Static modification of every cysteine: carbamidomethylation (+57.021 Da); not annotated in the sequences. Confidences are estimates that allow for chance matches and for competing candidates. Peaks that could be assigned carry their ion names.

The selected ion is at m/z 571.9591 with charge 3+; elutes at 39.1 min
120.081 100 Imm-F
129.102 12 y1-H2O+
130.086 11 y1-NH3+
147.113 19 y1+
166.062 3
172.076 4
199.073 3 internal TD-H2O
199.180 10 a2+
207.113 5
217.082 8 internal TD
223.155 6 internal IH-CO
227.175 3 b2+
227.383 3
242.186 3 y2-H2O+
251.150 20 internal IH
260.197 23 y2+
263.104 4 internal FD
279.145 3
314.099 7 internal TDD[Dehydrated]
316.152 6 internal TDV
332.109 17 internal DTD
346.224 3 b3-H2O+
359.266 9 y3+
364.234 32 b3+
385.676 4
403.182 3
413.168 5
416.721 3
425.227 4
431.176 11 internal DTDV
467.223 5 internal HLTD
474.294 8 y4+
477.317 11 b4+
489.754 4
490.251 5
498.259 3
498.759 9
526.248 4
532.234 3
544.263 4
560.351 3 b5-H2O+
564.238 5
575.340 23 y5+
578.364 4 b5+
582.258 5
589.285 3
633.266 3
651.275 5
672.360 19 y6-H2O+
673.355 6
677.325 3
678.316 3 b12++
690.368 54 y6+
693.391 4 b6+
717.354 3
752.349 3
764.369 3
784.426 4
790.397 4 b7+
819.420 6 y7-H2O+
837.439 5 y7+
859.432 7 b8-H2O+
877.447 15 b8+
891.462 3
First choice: IIHLTDD[Dehydrated]SFDTDVLK
Confidence: weak, 55%
Lower-ranked matches: IIHLTDDS[Dehydrated]FDTDVLK [very weak, 25%]; IIHLTD[Dehydrated]DSFDTDVLK [very weak, 5%]; anything else [very weak, 15%]
From protein: Thioredoxin 1 (trxA, P0AA27) | Position in protein: 5-19 | Neutral mass: 1712.855 Da

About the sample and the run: The study's record names Escherichia coli and Saccharomyces cerevisiae. Protease for the digest: trypsin. MS/MS on Orbitrap Exploris 480, fragmentation by HCD.